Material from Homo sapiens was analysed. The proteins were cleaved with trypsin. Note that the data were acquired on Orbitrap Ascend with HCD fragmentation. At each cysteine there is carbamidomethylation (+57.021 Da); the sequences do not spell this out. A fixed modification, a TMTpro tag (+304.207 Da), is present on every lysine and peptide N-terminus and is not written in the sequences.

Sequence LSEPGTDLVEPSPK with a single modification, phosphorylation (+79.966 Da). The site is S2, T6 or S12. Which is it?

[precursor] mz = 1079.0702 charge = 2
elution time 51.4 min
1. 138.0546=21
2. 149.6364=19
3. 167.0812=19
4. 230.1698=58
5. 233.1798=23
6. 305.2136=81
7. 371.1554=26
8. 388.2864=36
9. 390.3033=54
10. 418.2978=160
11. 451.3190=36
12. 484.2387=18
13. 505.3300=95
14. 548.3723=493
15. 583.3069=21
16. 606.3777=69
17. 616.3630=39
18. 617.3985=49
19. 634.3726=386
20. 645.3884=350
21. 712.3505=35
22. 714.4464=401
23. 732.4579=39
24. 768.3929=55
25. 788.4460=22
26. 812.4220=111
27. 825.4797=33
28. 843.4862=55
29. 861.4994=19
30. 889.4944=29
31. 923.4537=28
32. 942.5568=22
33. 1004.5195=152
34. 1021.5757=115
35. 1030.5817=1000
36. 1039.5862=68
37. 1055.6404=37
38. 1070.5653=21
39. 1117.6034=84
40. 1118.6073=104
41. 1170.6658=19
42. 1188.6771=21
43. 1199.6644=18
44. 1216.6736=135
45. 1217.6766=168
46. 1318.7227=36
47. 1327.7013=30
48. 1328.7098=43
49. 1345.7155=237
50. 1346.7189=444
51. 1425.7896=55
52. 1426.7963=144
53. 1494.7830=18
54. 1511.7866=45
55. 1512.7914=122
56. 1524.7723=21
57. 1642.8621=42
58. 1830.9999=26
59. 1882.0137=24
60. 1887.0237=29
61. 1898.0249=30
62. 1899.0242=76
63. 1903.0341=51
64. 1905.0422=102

Localized to S12: LSEPGTDLVEPS(+79.97)PK. b7 at 1004.5195, b9 at 1216.6736 and b10 at 1345.7155 can be explained by S12 but not by T6. Putting the modification on S12 matches b3 at 634.3726, b7 at 1004.5195 and b10 at 1345.7155; putting it on S2 does not.

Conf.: confident
Fragment annotation: y1 at 451.3190; y2 at 548.3723; y4 at 812.4220; b1 at 418.2978; b2 at 505.3300; b3 at 634.3726; b5 at 788.4460; b6 at 889.4944; b7 at 1004.5195; b8 at 1117.6034; b9 at 1216.6736; b10 at 1345.7155; y3-H3PO4 at 617.3985; y4-H3PO4 at 714.4464; y5-H3PO4 at 843.4862; y5-H2O at 923.4537; y6-H3PO4 at 942.5568; y7-H3PO4 at 1055.6404; y8-H3PO4 at 1170.6658; y11-H3PO4 at 1425.7896; b3-H2O at 616.3630; b10-H2O at 1327.7013; b12-H3PO4 at 1511.7866; a1 at 390.3033; a3 at 606.3777; a6 at 861.4994; a9 at 1188.6771; parent-NH3++ at 1070.5653; int. SEPG at 371.1554; int. PGTDL at 484.2387; int. PGTDLV at 583.3069; whole tag at 305.2136; b8 M+1 at 1118.6073; b9 M+1 at 1217.6766; b10-H2O M+1 at 1328.7098